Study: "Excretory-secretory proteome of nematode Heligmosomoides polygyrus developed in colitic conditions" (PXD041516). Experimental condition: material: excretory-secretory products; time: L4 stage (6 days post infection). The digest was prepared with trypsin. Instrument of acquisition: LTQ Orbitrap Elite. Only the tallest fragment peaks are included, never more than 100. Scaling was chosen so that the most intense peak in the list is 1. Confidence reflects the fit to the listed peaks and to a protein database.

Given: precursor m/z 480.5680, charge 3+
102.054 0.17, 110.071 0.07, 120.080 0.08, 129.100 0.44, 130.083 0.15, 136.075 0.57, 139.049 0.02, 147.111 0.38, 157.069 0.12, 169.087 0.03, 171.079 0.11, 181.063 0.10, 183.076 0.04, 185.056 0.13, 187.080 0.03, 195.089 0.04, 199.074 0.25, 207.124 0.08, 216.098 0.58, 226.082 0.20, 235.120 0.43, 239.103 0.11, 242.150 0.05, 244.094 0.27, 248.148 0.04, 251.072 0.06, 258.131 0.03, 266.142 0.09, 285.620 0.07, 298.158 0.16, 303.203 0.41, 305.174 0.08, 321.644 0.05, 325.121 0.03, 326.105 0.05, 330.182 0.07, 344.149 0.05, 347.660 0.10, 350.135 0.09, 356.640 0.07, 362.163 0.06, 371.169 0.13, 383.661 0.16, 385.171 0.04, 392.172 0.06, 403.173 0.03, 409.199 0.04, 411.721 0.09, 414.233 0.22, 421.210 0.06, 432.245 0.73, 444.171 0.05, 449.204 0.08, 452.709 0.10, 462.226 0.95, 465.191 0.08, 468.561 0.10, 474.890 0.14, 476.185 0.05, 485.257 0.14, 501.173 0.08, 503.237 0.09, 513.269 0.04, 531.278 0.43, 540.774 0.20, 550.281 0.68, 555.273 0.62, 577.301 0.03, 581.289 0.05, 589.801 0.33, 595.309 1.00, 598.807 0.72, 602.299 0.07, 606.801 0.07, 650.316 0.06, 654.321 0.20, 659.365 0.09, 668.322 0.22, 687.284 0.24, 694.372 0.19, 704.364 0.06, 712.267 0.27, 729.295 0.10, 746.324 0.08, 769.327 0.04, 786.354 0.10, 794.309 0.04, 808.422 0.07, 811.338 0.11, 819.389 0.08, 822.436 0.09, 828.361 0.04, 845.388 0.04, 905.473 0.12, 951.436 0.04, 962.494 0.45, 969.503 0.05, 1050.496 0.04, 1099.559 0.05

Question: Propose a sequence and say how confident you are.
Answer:
1) NEPHGPNVYEGVK (firm, 99%)

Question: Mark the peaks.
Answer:
| m/z | ion |
|---|---|
| 102.05 | imm E |
| 110.07 | imm H |
| 136.08 | imm Y |
| 147.11 | y(1) |
| 195.09 | internal HG |
| 207.12 | internal PH-CO |
| 216.10 | a(2) |
| 226.08 | b(2)-H2O |
| 235.12 | internal PH |
| 244.09 | b(2) |
| 298.16 | y(5)(2+) |
| 303.20 | y(3) |
| 350.14 | internal YEG |
| 414.23 | y(4)-H2O |
| 432.25 | y(4) |
| 449.20 | internal VYEG |
| 474.89 | p-NH3(3+) |
| 503.24 | internal PHGPN |
| 550.28 | y(10)(2+) |
| 577.30 | y(5)-H2O |
| 589.80 | y(11)-H2O(2+) |
| 595.31 | y(5) |
| 598.81 | y(11)(2+) |
| 654.32 | y(12)-H2O(2+) |
| 694.37 | y(6) |
| 729.30 | b(7)-NH3 |
| 746.32 | b(7) |
| 808.42 | y(7) |
| 828.36 | b(8)-NH3 |
| 845.39 | b(8) |
| 905.47 | y(8) |
| 962.49 | y(9) |
| 1099.56 | y(10) |